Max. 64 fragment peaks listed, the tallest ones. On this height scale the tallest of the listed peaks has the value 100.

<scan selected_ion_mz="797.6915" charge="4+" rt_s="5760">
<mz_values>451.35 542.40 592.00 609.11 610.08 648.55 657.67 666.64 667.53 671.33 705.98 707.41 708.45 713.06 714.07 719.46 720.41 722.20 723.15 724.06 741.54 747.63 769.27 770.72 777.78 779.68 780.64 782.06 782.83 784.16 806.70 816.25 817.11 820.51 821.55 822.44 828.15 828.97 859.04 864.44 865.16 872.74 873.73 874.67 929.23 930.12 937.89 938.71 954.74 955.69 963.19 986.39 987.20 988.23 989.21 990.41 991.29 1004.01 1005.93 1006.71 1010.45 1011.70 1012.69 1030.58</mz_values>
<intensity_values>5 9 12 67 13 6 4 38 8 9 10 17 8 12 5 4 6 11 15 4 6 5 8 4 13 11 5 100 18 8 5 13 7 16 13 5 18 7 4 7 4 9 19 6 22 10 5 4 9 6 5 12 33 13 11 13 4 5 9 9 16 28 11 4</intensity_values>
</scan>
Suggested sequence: [TMTpro]-SVSELPIM[Oxidation]HQDWLN[Deamidated]GK[TMTpro]EFK[TMTpro] - very likely, 95%
Modified residues: a TMTpro tag on the N-terminus, oxidation on M8, deamidation on N14, a TMTpro tag on K16 and a TMTpro tag on K19
Molecular formula: C126[13C]21H230N28[15N]6O41S
Mass error: +5.1 ppm
Matched intensity: 34%
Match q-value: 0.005
Observed mass: 3186.737 Da
Fragment matches:
y1: 451.35
y5 2+: 609.11
y6 2+: 666.64
y11 3+: 671.33
b4: 707.41
b4 M+1: 708.45
b10-H2O 2+: 713.06
b10 2+: 722.20
y7 2+: 723.15
b11 2+: 779.68
y8 2+: 816.25
b5: 820.51
b12 2+: 872.74
y9 2+: 873.73
b14 2+: 986.39
y11 2+ or b15-H2O 2+: 1005.93
b7: 1030.58

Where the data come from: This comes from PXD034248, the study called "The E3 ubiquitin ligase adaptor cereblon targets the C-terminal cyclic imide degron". Sample source (organism): Homo sapiens. The proteins underwent trypsin digestion. Note that fragmentation was by CID. MS2 resolution: low (0.5 m/z tolerance).